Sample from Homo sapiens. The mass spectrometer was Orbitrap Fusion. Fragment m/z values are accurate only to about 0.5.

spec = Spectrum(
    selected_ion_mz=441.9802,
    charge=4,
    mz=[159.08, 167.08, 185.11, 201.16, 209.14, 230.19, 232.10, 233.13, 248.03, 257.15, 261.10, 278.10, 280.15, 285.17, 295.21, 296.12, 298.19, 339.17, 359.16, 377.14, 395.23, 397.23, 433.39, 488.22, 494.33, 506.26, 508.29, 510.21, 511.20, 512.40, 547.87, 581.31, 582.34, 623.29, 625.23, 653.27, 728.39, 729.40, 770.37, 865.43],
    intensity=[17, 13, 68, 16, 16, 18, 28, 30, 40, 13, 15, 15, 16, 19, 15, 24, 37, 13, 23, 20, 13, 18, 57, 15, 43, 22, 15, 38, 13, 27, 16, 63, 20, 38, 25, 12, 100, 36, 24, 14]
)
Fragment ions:
y6 728.39
y1 185.11
y5 581.31
y7 2+ 433.39
y4 494.33
b2-H2O or y4 2+ 248.03
b9-H2O 2+ 510.21
y2 298.19
y6 iso1 729.40
y9 2+ 512.40
b4-H2O 506.26
y5 iso1 582.34
b3-H2O 377.14
y3 397.23
y10 2+ 547.87
y2-H2O 280.15
y7 865.43
b3 395.23
y1-H2O 167.08
b5-H2O 653.27
What it could be:
1) EK(+8)EEFASAHFSPVLR(+10) (confidence 99%)
Mods: a heavy SILAC label on K2 and a heavy SILAC label on R15
Elemental formula: C67[13C]12H119N15[15N]6O24
Monoisotopic mass: 1763.8962 Da
Bond coverage: 10 of 14